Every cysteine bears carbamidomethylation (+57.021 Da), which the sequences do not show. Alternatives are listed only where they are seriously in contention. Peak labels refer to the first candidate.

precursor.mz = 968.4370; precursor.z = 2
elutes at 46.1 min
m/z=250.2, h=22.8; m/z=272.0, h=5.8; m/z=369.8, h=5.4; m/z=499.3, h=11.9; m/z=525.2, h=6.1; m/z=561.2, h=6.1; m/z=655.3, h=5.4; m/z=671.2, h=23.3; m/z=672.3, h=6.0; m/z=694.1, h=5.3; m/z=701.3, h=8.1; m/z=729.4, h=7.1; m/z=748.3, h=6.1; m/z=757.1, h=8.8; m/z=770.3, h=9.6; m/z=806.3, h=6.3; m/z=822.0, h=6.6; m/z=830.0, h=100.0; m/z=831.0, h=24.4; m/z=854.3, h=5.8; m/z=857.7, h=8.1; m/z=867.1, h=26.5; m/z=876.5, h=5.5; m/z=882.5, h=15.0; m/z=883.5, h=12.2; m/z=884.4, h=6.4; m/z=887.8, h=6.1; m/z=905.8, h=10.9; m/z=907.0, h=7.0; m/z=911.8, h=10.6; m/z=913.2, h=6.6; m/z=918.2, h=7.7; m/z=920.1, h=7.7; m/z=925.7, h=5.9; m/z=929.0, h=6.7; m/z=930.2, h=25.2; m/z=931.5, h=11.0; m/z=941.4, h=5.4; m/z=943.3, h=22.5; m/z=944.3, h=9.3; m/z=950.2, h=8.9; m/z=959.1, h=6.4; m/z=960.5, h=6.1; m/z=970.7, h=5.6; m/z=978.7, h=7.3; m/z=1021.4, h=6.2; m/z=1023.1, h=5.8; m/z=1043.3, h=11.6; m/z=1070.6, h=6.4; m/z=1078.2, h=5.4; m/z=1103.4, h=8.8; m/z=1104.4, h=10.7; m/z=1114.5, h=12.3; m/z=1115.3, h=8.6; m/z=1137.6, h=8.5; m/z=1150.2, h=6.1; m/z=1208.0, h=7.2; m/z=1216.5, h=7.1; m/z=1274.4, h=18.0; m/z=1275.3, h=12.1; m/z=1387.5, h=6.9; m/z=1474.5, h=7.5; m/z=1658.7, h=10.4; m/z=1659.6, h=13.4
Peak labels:
499.3 → y4
671.2 → y6
672.3 → y6 M+1
770.3 → y7
830.0 → y15^2
911.8 → y16^2
913.2 → y8-NH3
930.2 → y8
1043.3 → y9
1114.5 → y10
1115.3 → y10 M+1
1274.4 → y11
1275.3 → y11 M+1
1387.5 → y12
1474.5 → y13
1658.7 → y15
Putative peptide: NYPSSLCALCVGDEQGR(+10.01)
Certainty: very strong
Alternative assignments: nothing close
Modified residues: a heavy SILAC label on R17; Theoretical neutral mass: 1934.8490 Da; Taxon: Sus scrofa; Neutral mass: 1934.859 Da; Order not shown by the fragments: P3-S4, G12-D13, E14-R17

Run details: The origin of the sample is Sus scrofa domesticus. Porcine articular cartilage explants were injured (cut) or left uninjured and cultured to study how damaged cartilage surfaces integrate. Newly synthesized proteins were labelled by pulsed SILAC (heavy arginine and lysine for 7 days after a light pre-culture) and the integration tissue was analysed by proteomics. Conditions of this sample: material: articular cartilage explant; medium: SILAC DMEM with 10% dialyzed FBS, heavy arginine and lysine. Digested with trypsin. Instrument: Orbitrap Fusion Lumos, HCD. MS2 resolution: low (0.5 m/z tolerance).